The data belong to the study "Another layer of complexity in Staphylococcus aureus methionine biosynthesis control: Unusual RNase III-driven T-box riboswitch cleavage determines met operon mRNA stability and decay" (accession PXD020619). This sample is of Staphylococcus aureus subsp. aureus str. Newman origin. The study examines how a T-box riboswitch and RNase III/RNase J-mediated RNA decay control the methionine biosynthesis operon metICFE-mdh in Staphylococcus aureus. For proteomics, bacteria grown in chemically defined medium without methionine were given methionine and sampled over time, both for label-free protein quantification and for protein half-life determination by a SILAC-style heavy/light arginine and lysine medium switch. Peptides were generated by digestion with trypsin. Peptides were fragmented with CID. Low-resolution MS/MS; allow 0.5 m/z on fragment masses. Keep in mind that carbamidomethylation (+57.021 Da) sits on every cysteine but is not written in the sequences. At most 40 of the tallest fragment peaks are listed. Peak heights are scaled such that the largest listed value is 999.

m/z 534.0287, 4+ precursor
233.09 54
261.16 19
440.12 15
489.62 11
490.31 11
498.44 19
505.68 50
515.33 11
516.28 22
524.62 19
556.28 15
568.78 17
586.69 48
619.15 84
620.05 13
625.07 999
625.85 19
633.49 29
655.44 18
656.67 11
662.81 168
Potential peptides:
#1 FIDNELK(+8)EASVSHVEIER(+10) (very strong)
PTMs: a heavy SILAC label on K7 and a heavy SILAC label on R18 | Chemical formula: C80[13C]12H147N19[15N]6O32 | Monoisotopic mass: 2132.0869 Da | Share of listed intensity explained: 77% | Bond coverage: 4 of 17 | Protein match: Small ribosomal subunit protein uS3 (rpsC, A6QJ86) | Protein positions: 41-58 | Order not fixed by the main ion series: F1-I2, N4-E5, L6-K7, E8-R18
Identified fragments: 633.49 is y11²⁺ | 505.68 is y13³⁺ | 586.69 is y15³⁺ | 625.07 is y16³⁺ | 233.09 is a2 | 619.15 is b5 or b11-H2O²⁺